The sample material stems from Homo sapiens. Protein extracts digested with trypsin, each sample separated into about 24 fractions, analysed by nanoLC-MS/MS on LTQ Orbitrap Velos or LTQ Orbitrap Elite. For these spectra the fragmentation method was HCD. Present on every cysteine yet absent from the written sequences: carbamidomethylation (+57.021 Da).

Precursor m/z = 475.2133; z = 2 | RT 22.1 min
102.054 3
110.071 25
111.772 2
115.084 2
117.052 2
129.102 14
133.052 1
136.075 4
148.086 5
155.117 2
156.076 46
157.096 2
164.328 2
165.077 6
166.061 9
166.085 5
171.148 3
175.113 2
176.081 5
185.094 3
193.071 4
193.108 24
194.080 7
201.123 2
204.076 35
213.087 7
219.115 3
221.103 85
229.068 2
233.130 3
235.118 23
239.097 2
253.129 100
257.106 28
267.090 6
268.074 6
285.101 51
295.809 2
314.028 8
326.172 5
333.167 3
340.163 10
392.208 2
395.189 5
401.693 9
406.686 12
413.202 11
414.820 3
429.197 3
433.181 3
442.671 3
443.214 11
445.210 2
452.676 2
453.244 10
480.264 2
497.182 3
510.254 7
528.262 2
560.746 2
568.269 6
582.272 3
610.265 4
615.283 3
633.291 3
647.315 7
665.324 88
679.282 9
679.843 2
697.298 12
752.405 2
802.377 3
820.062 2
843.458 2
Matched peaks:
156.076: y1
253.129: y2
340.163: y3
453.244: y4
568.269: y5
665.324: y6
333.167: y6++
802.377: y7
401.693: y7++
285.101: b2
497.182: b4
610.265: b5
697.298: b6
235.118: y2-H2O
647.315: y6-H2O
221.103: b2-CH4SO
267.090: b2-H2O
433.181: b4-CH4SO
679.282: b6-H2O
257.106: a2
582.272: a5
443.214: precursor-CH4SO++
201.123: int(LS)
213.087: int(PD)
326.172: int(PDL)
413.202: int(PDLS)
510.254: int(PDLSP)
110.071: imm H
Best match: M[Oxidation]HPDLSPH 99%
PTMs: oxidation on M1
Elemental formula: C40H60N12O13S
Theoretical neutral mass: 948.4124 Da
Explained intensity: 73%
Bond coverage: 7 of 7
Protein: COX assembly mitochondrial protein 2 homolog (CMC2, Q9NRP2)
Neutral mass: 948.412 Da
Residues the ladder does not order: none